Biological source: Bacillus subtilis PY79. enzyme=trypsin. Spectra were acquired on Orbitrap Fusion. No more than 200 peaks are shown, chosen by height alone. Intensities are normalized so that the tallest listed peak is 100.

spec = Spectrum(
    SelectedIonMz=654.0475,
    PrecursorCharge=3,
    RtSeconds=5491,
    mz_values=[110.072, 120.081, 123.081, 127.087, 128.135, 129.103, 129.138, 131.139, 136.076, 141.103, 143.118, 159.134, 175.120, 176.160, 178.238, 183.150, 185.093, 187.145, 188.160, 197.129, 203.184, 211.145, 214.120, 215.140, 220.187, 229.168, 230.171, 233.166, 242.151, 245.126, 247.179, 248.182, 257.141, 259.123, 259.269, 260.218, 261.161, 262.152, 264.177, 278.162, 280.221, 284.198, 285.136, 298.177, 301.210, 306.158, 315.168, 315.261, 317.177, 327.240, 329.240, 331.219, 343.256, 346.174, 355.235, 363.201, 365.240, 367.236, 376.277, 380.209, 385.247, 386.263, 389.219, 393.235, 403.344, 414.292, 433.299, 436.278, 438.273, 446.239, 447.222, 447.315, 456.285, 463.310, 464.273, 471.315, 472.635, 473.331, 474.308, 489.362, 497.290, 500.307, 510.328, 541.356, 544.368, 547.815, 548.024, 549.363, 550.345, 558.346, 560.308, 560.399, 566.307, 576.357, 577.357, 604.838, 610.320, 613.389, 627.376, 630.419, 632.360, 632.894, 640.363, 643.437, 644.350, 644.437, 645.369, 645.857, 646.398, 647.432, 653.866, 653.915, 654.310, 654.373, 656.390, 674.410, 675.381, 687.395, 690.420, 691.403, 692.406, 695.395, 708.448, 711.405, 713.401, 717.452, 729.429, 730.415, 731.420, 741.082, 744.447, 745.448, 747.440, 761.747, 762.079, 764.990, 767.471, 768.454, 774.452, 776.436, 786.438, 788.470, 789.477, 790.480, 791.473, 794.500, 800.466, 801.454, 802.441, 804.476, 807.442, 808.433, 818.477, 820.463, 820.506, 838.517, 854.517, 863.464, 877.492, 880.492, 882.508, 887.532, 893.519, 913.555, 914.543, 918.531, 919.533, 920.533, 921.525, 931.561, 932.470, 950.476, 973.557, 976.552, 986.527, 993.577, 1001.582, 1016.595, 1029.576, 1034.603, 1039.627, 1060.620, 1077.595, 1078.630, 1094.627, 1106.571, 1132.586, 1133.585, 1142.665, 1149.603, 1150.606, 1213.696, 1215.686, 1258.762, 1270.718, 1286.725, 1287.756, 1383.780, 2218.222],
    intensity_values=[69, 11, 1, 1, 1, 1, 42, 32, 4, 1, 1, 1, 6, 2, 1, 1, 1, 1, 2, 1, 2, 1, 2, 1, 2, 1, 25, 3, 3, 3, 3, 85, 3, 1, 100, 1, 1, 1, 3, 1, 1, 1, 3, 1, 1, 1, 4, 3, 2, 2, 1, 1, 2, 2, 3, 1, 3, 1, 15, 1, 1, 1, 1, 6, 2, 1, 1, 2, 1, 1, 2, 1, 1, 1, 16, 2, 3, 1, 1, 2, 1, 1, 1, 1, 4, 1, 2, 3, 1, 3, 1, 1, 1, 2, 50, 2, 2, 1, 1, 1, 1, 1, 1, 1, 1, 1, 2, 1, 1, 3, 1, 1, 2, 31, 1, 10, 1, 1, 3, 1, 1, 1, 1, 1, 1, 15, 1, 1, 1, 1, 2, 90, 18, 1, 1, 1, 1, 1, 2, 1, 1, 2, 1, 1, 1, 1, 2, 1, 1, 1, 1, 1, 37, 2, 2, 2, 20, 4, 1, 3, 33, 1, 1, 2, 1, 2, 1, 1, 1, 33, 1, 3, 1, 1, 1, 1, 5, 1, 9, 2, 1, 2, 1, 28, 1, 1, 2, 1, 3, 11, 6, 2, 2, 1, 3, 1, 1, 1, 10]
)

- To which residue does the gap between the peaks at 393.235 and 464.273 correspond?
  The two peaks differ by 71.038; this matches alanine (A), residue mass 71.037.

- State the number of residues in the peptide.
  Residues: 16.

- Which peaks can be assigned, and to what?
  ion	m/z
y1+ +R	175.120
y2+ +S	262.152
y3+ +T	363.201
y6+ +ILT	690.420
y7+ +G	747.440
y8+ +A	818.477
y9+ +I	931.561
y10+ +F	1078.630
y11+ +H	1215.686
y12+ +A	1286.725
b1+ +[TMT6plex]-Y	393.235
b2+ +A	464.273
b3+ +L	577.357
b4+ +P	674.410
b5+ +A	745.448
b6+ +H	882.508
b7+ +F	1029.576
b8+ +I	1142.665
b9+ +A	1213.696
b10+ +G	1270.718
b15++	893.519
y2-NH3+	245.126
y3-NH3+	346.174
y4-H2O+	446.239
y4-NH3+	447.222
y5-NH3+	560.308
y7-H2O+	729.429
y7-NH3+	730.415
y8-H2O+	800.466
y8-NH3+	801.454
y9-H2O+	913.555
y9-NH3+	914.543
y10-H2O+	1060.620
a1+	365.240
a2+	436.278
a3+	549.363
a5+	717.452
a6+	854.517
a7+	1001.582
int LP-CO	183.150
int LT-CO	187.145
int LT-H2O	197.129
int LP	211.145
int LT	215.140
int FI-CO	233.166
int IAG	242.151
int HF-CO	257.141
int FI	261.161
int GIL	284.198
int HF	285.136
int PAH	306.158
int IAGI	355.235
int GILT	385.247
int FIAG	389.219
int PAHFI	566.307
Imm-H	110.072
Imm-F	120.081
Imm-Y	136.076
tag ion	230.171
reporter	128.135
reporter	129.138
reporter	131.139
y7-NH3+ 13C	731.420

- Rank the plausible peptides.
  1) [TMT6plex]-YALPAHFIAGILTTSR: 99%

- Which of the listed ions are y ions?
  y1, y2, y3, y6, y7, y8, y9, y10, y11 and y12.

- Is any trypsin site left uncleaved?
  No missed sites.

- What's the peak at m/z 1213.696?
  The signal at m/z 1213.696 is annotated b9+: the first 9 residues (YALPAHFIA), charge 1+.

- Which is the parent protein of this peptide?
  Uncharacterized transporter YwkB (ywkB, P45869), residues 44 to 59.